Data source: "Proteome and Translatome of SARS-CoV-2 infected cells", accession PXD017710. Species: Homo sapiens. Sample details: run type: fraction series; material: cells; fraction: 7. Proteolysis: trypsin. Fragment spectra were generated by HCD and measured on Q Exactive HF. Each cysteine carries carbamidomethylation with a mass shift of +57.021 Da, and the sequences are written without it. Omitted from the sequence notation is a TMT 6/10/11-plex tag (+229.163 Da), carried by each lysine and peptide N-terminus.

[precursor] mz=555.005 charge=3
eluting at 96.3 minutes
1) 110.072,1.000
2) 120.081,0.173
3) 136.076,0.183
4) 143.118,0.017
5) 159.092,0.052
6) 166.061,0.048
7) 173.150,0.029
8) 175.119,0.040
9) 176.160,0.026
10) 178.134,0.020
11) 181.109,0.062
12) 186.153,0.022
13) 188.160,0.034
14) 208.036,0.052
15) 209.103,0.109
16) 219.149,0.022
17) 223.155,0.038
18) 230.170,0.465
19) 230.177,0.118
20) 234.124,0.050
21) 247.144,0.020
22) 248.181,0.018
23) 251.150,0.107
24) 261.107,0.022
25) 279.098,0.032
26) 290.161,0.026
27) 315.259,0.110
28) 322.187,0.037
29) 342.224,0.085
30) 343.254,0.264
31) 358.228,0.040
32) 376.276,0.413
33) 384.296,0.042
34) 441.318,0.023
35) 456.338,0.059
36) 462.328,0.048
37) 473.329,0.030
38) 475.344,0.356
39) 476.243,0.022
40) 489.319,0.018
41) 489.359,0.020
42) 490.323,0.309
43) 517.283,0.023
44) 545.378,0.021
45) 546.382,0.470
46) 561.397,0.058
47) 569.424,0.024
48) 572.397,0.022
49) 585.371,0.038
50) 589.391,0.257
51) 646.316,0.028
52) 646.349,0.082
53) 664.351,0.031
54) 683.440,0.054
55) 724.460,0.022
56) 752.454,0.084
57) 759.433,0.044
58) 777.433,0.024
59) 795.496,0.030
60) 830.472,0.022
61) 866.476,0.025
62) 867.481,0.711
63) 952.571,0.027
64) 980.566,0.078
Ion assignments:
mz,ion
110.07,imm H
867.48,b5
546.38,y3
230.17,tag ion
376.28,y1
475.34,y2
490.32,b2
343.25,b1
589.39,b3
136.08,imm Y
120.08,imm F
315.26,a1
209.10,int(HA)
251.15,int(LH)
342.22,y4^2
752.45,b4
980.57,b6
181.11,int(HA-28)
561.40,a3
683.44,y4
462.33,a2
223.16,int(LH-28)
322.19,int(LHA)
279.10,int(YD)
952.57,a6
219.15,int(FV-28)
724.46,a4
247.14,int(FV)
First choice: LFVYDLHAVK [very high]
Mods: only the fixed ones | Formula: C75[13C]8H129N15[15N]2O18 | Share of listed intensity explained: 82% | Cleavages seen: 9 of 9 | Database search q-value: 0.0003 | Source protein: Ubiquitin-associated domain-containing protein 2 (UBAC2, Q8NBM4) | Organism: Homo sapiens | Neutral mass: 1661.993 Da | Order taken from the database: none